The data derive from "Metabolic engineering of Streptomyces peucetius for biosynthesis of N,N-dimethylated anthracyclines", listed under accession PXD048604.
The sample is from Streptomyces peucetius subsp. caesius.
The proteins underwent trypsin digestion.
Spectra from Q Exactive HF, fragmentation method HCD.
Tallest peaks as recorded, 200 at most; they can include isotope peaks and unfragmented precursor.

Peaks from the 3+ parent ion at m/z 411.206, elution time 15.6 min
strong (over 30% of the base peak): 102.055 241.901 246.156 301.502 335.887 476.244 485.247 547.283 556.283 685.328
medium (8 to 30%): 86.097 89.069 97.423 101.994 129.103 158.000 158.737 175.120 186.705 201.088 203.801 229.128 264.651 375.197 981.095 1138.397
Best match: AGRAEAEATEAR
Assignment confidence: 0.99
PTMs: none | Molecular formula: C48H82N18O20 | Share of listed intensity explained: 52% | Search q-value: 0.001 | Precursor neutral mass: 1230.596 Da | Residues whose order the peaks leave open: A1-E5
Fragment matches:
| m/z | ion |
|---|---|
| 102.055 | imm E |
| 175.120 | y1 |
| 201.088 | AE internal |
| 229.128 | y2-NH3 |
| 246.156 | y2 |
| 375.197 | y3 |
| 476.244 | y4 |
| 485.247 | b5 |
| 547.283 | y5 |
| 556.283 | b6 |
| 685.328 | b7 |